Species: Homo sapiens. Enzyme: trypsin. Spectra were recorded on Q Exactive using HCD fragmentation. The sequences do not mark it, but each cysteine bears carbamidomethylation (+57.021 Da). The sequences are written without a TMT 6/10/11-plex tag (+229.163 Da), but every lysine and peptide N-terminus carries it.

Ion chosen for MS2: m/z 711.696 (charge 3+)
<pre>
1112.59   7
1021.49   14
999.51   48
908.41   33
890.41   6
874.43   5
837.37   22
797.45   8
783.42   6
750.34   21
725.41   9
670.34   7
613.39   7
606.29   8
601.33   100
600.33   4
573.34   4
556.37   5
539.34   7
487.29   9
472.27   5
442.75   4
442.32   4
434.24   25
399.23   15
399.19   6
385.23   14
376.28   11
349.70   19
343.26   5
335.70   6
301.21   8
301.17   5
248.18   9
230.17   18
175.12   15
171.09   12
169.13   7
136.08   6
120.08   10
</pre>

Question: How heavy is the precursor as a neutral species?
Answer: Computed: 2132.066 Da. Method: (m/z − 1.00728) × 3.

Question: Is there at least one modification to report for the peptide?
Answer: No modification to report.

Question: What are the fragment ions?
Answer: 175.12 -> y1 +R | 434.24 -> y4 +STA | 606.29 -> y6 +GD | 750.34 -> y8 +GS | 837.37 -> y9 +S | 908.41 -> y10 +A | 1021.49 -> y11 +L | 301.21 -> b1 +A | 487.29 -> b2 +W | 601.33 -> b3 +N | 797.45 -> b5 +PV | 999.51 -> b7 +SD | 1112.59 -> b8 +L | 573.34 -> a3 | 399.19 -> internal-PVSD | 230.17 -> cleaved tag

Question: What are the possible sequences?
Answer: AWNPVSDLLASGSGDSTAR
Est. probability: 99%

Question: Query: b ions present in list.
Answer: b1, b2, b3, b5, b7 and b8.